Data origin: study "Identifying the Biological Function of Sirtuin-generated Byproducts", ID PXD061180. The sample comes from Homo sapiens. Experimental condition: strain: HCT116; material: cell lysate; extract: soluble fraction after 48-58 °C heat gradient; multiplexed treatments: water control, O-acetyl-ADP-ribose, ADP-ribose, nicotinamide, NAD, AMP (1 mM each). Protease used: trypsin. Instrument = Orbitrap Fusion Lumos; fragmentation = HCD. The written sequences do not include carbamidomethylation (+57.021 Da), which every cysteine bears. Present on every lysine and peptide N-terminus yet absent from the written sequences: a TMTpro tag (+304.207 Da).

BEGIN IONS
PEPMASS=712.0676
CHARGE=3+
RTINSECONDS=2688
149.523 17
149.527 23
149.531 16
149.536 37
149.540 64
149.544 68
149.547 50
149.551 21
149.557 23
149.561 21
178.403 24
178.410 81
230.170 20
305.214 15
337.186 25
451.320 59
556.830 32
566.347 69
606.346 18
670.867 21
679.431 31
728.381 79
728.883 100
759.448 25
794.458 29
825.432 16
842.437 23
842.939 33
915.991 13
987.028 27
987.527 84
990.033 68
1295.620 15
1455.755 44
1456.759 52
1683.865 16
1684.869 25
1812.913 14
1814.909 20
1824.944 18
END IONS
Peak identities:
y1 +K	451.320
y2 +D	566.347
y3 +I	679.431
y4 +D	794.458
b9++	606.346
b10++ +E	670.867
b11 +D	1455.755
b11++	728.381
b13 +ID	1683.865
b13++	842.437
b4-NH3	759.448
intact tag	305.214
b11++ isotope	728.883
b13++ isotope	842.939
b11 isotope	1456.759
b13 isotope	1684.869
Rank 1: ARPFPD[-18.0106]GLAEDIDK
Match probability: 0.35
Runners-up: something else, 0.65